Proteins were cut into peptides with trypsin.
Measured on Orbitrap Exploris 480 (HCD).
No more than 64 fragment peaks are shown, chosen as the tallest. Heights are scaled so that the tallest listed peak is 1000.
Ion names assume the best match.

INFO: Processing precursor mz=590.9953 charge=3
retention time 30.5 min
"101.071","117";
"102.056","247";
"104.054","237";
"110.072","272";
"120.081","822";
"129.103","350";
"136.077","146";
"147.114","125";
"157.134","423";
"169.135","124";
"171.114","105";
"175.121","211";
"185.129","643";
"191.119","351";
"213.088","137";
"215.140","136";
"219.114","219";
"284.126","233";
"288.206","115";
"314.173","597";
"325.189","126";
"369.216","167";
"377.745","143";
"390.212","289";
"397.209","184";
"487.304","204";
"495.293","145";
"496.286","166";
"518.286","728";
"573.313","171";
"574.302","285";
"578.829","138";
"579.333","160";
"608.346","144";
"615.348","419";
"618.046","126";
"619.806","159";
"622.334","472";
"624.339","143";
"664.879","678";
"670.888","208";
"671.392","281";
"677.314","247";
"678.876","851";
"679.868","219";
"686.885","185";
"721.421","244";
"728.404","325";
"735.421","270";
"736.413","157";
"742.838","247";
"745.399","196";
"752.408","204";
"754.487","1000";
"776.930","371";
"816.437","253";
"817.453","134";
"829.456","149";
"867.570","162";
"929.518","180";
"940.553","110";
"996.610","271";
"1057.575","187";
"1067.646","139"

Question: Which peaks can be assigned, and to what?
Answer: 101.07 is Q immonium, 120.08 is F immonium, 129.10 is y1-H2O, 147.11 is y1, 191.12 is a2, 219.11 is b2, 518.29 is y14^3, 578.83 is y10^2, 579.33 is y10^2+i, 670.89 is y12^2, 671.39 is y12^2+i, 728.40 is y13^2, 745.40 is y6, 776.93 is y14^2, 816.44 is y7, 929.52 is y8, 1057.58 is y9

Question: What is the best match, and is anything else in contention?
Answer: FAPDALVQLADQARQK 99%